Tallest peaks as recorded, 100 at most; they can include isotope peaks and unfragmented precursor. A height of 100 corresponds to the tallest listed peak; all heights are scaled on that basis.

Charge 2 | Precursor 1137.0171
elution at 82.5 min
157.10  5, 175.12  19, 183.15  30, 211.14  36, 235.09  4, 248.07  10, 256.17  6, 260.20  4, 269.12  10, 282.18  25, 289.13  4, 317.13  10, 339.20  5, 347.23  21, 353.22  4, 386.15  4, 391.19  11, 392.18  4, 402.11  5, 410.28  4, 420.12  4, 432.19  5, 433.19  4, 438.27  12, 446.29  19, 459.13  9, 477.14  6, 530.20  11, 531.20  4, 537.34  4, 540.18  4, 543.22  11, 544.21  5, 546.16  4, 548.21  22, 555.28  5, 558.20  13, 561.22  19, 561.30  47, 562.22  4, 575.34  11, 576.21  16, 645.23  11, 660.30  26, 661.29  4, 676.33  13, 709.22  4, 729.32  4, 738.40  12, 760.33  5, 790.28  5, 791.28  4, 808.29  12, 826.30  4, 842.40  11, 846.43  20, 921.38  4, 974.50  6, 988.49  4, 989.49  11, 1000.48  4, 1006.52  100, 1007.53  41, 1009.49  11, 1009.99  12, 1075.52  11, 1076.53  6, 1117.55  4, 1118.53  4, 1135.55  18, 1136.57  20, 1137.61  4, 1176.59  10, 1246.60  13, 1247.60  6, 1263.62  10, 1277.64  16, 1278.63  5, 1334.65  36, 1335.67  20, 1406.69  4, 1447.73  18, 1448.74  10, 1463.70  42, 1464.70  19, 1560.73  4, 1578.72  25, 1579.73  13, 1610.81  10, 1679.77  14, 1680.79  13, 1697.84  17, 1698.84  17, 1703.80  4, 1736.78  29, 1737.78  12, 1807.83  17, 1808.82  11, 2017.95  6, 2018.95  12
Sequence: N[+0.9840]GSC[+57.0215]GVSYIAQEPGNYEVSIK (0.99)
Modified residues: deamidation on N1 and carbamidomethylation on C4
Chemical formula: C97H149N25O36S
Calculated mass: 2272.0318 Da
Error: -5.3 ppm
Intensity explained: 43%
Bonds covered: 13 of 20
Taxon: Homo sapiens
Observed mass: 2272.020 Da
Interpreted peaks:
| m/z | ion |
|---|---|
| 260.20 | y2 |
| 269.12 | internal-PGN |
| 317.13 | internal-C[+57.0215]GV |
| 347.23 | y3 |
| 402.11 | b4-H2O |
| 420.12 | b4 |
| 432.19 | internal-PGNY |
| 446.29 | y4 |
| 459.13 | b5-H2O |
| 477.14 | b5 |
| 548.21 | a6 |
| 558.20 | b6-H2O |
| 575.34 | y5 |
| 576.21 | b6 |
| 645.23 | b7-H2O |
| 660.30 | internal-PGNYEV |
| 661.29 | internal-PGNYEV 13C |
| 738.40 | y6 |
| 808.29 | b8-H2O |
| 826.30 | b8 |
| 921.38 | b9-H2O |
| 988.49 | y9-H2O |
| 989.49 | y9-NH3 |
| 1006.52 | y9 |
| 1007.53 | y9 13C |
| 1117.55 | y10-H2O |
| 1118.53 | y10-NH3 |
| 1246.60 | y11-NH3 |
| 1247.60 | y11-NH3 13C |
| 1263.62 | y11 |
| 1334.65 | y12 |
| 1335.67 | y12 13C |
| 1447.73 | y13 |
| 1448.74 | y13 13C |
| 1610.81 | y14 |
| 1697.84 | y15 |
| 1698.84 | y15 13C |

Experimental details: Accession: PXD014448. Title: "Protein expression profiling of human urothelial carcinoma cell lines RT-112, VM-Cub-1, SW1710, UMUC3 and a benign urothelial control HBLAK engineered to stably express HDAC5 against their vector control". The origin of the sample is Homo sapiens. For digestion, trypsin was used. MS instrument: Q Exactive | fragmentation: HCD.